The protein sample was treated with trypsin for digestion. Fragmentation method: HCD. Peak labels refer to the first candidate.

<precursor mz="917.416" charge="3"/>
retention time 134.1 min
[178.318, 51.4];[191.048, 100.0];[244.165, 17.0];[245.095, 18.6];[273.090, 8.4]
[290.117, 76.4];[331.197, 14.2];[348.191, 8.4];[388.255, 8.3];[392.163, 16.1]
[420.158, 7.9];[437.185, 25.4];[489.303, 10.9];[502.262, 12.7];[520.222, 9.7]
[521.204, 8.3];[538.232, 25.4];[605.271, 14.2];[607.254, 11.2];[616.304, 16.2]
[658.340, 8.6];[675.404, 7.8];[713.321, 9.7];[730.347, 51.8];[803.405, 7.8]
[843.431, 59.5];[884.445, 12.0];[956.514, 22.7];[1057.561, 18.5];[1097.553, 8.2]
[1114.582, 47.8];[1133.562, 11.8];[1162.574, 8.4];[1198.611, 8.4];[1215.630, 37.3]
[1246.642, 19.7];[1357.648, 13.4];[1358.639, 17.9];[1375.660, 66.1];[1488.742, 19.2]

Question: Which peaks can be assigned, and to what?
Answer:
- 244.165: y2+
- 331.197: y3+
- 502.262: y5+
- 616.304: y6+
- 730.347: y7+
- 843.431: y8+
- 956.514: y9+
- 1057.561: y10+
- 1114.582: y11+
- 1215.630: y12+
- 1375.660: y13+
- 1488.742: y14+
- 191.048: b1+
- 290.117: b2+
- 437.185: b3+
- 538.232: b4+
- 713.321: y7-NH3+
- 1097.553: y11-NH3+
- 1198.611: y12-NH3+
- 1357.648: y13-H2O+
- 1358.639: y13-NH3+
- 520.222: b4-H2O+
- 607.254: b5-H2O+
- 348.191: internal VFT

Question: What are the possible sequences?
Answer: (+43.01)-M(+15.99)VFTSSADGGSYIC(+57.02)TGTLLNNGNSPK (confidence 0.90)

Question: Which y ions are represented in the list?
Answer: y2, y3, y5, y6, y7, y8, y9, y10, y11, y12, y13 and y14.

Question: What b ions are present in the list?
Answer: b1, b2, b3 and b4.

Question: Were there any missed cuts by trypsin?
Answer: The peptide contains none.